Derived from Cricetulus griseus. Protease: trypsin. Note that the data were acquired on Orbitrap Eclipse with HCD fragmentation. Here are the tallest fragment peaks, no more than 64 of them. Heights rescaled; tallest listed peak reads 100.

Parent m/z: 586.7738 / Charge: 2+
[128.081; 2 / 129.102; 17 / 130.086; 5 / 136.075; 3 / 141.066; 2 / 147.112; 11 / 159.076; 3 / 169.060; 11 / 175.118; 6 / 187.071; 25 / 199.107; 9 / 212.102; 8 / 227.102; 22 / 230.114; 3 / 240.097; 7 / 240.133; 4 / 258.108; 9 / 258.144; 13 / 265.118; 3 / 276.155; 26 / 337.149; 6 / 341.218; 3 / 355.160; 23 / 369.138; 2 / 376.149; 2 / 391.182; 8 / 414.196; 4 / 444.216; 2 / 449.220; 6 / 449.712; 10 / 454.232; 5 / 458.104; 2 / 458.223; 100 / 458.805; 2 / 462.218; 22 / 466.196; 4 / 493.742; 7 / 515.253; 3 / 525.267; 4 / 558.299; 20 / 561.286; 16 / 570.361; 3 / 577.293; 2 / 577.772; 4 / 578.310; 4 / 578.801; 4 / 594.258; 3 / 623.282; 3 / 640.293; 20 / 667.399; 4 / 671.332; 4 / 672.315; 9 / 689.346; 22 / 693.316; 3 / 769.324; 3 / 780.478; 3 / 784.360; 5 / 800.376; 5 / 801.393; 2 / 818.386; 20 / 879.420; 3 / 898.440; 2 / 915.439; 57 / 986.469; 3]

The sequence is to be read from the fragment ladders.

The precursor at m/z 586.7738 with charge 2+ has a neutral mass of 1171.533 Da.

The y series is read from the C-terminus and starts from water plus a proton (19.018):
y1 147.112: +128.094 = K
y2 276.155: +129.043 = E
y3 391.182: +115.027 = D
y4 462.218: +71.036 = A
y5 561.286: +99.068 = V
y6 689.346: +128.060 = Q
y7 818.386: +129.040 = E
y8 915.439: +97.053 = P
y9 986.469: +71.030 = A
What is left from the last y ion to MH+: 186.07 = possibly W, or A + D, or E + G (order not shown)

From the N-terminus, the b series, with one proton (1.007) as its origin:
b 187.071: +186.064 = possibly W, or A + D, or E + G (order not shown)
b 258.108: +71.037 = A
b 355.160: +97.052 = P

That gives <186.064>APEQVADEK; these steps do not settle the rest.

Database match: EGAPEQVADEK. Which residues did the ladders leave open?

186.064 Da is EG, whose residues add up to 186.064.
Total: 1171.536 Da calculated, 1171.533 Da from the precursor.

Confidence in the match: 0.99
Annotation: 129.102 y1-H2O; 130.086 y1-NH3; 147.112 y1; 159.076 a2; 169.060 b2-H2O; 187.071 b2; 199.107 PE-CO internal; 227.102 PE internal; 230.114 a3; 240.097 b3-H2O; 258.108 b3; 258.144 y2-H2O; 276.155 y2; 337.149 b4-H2O; 355.160 b4; 391.182 y3; 414.196 QVAD internal; 449.220 y8-H2O++; 449.712 y8-NH3++; 458.223 y8++; 462.218 y4; 466.196 b5-H2O; 493.742 y9++; 525.267 PEQVA internal; 561.286 y5; 577.772 prec-H2O++; 640.293 PEQVAD internal; 671.332 y6-H2O; 672.315 y6-NH3; 689.346 y6; 693.316 b7-H2O; 800.376 y7-H2O; 818.386 y7; 915.439 y8; 986.469 y9